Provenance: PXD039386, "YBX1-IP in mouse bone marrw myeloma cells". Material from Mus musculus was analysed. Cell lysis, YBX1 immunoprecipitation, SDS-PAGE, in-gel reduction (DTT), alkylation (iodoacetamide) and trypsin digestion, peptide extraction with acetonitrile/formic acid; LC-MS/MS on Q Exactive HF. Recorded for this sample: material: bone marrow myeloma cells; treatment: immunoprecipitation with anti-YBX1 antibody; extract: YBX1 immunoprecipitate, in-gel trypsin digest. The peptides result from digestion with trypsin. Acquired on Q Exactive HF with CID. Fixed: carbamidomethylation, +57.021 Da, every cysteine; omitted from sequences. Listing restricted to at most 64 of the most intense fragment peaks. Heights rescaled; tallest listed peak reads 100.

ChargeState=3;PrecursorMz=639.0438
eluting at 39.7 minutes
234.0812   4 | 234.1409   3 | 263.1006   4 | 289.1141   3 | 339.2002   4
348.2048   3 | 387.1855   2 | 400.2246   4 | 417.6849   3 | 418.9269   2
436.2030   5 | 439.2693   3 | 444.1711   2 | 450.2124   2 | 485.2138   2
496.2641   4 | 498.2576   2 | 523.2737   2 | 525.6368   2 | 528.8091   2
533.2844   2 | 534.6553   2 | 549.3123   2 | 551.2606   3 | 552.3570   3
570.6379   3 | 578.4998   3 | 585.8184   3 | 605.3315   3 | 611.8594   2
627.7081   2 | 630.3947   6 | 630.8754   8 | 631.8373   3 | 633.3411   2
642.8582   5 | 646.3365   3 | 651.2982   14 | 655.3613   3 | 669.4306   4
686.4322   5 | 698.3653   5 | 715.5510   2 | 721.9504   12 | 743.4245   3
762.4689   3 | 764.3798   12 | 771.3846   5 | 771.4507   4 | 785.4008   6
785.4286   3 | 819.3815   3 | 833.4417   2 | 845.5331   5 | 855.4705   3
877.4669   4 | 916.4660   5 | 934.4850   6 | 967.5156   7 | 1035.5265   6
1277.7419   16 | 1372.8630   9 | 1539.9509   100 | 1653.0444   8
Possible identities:
1. DFLPALGSLRPPIIIHR (90%)
Bond coverage: 5 of 16
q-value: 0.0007
Protein: Microtubule-associated serine/threonine-protein kinase 2 (Mast2, Q60592)
Protein's organism: Mus musculus
Residues the ladder does not order: D1-F2, L6-R10, P11-R17
Assignments: b2 263.1006, internal PALG 339.2002, y12++ 686.4322, y13++ 721.9504, y7 845.5331, y14 1539.9509, y15 1653.0444